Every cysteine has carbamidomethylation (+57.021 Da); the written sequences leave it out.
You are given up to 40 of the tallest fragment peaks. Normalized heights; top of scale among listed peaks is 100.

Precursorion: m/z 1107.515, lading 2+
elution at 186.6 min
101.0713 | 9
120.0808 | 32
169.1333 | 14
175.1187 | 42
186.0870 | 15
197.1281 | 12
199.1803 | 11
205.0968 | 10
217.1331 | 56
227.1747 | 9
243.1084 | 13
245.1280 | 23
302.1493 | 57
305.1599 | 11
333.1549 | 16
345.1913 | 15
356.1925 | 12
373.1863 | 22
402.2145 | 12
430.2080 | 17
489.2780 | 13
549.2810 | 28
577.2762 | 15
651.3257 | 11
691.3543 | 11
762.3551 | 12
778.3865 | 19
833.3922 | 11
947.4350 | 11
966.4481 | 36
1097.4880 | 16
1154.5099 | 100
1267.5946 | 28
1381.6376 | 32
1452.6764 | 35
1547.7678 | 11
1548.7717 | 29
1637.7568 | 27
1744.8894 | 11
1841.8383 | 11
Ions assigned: 101.0713: imm(Q), 120.0808: imm(F), 175.1187: y1, 186.0870: internal-GQ, 205.0968: internal-FG, 217.1331: a2, 245.1280: b2, 302.1493: b3, 333.1549: internal-FGQ, 345.1913: a4, 356.1925: internal-ANIG, 373.1863: b4, 402.2145: a5, 430.2080: b5, 489.2780: y4, 549.2810: a6, 577.2762: b6, 691.3543: y6, 762.3551: b8, 778.3865: y7, 833.3922: b9, 947.4350: b10, 966.4481: y9, 1097.4880: y10, 1154.5099: y11, 1267.5946: y12, 1381.6376: y13, 1452.6764: y14, 1637.7568: y16, 1841.8383: y18
First choice: PFGAGFGQANIGMGMSAMNTVR
Estimated confidence: confident
Mods: none | Molecular formula: C94H148N28O28S3 | Monoisotopic mass: 2213.0180 Da | Share of listed intensity explained: 85% | Bond coverage: 15 of 21 | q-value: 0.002 | Taxon: Bordetella bronchiseptica | Peptide ends: one end was not made by the enzyme | Order not shown by the fragments: P1-F2, G7-Q8, G14-M15, A17-M18, N19-V21

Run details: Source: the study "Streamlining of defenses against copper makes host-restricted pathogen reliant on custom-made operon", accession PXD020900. Species sampled: Bordetella bronchiseptica. The proteins were cleaved with trypsin. These spectra were measured on Q Exactive.